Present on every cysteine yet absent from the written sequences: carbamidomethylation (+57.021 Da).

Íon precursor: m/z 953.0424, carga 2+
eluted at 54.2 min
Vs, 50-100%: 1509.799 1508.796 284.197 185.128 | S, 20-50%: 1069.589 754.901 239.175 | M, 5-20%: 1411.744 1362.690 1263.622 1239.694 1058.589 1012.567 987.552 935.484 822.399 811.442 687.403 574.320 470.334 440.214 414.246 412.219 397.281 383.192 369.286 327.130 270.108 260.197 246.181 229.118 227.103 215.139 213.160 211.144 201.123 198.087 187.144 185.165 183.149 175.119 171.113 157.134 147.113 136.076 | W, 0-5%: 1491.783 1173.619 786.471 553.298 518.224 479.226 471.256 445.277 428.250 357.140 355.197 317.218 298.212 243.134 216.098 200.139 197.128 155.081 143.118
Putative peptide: IAVLPGDGIGPEVIEQAVK (prob. 99%)
Mods: none; Elemental formula: C86H145N21O27; Monoisotopic mass: 1904.0619 Da; Matched intensity: 76%; Backbone bonds with an ion: 14 of 18; Protein: 3-isopropylmalate dehydrogenase (leuB, A3DHI2); Residues: 6-24; Species: Acetivibrio thermocellus; Observed mass: 1904.070 Da; Residues the ladder does not order: I1-A2, G6-D7, G8-I9, P11-E12
Ions assigned:
y1: 147.113
y2: 246.181
y3: 317.218
y4: 445.277
y5: 574.320
y6: 687.403
y7: 786.471
y9: 1012.567
y10: 1069.589
y12: 1239.694
y14: 1411.744
y15: 1508.796
y15(2+): 754.901
y16(2+): 811.442
b2: 185.128
b3: 284.197
b4: 397.281
y4-NH3: 428.250
a2: 157.134
a4: 369.286
internal AV-CO: 143.118
internal PG: 155.081
internal AV: 171.113
internal LP-CO: 183.149
internal VL-CO: 185.165
internal EV-CO: 201.123
internal LP: 211.144
internal VL: 213.160
internal IE-CO: 215.139
internal PE: 227.103
internal EV: 229.118
internal IE: 243.134
internal PGD: 270.108
internal PGDG: 327.130
internal LPGD: 383.192
internal PGDGI: 440.214
y15 13C: 1509.799

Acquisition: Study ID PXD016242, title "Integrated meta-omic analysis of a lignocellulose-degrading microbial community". Enzyme: trypsin. Setup: Q Exactive, HCD.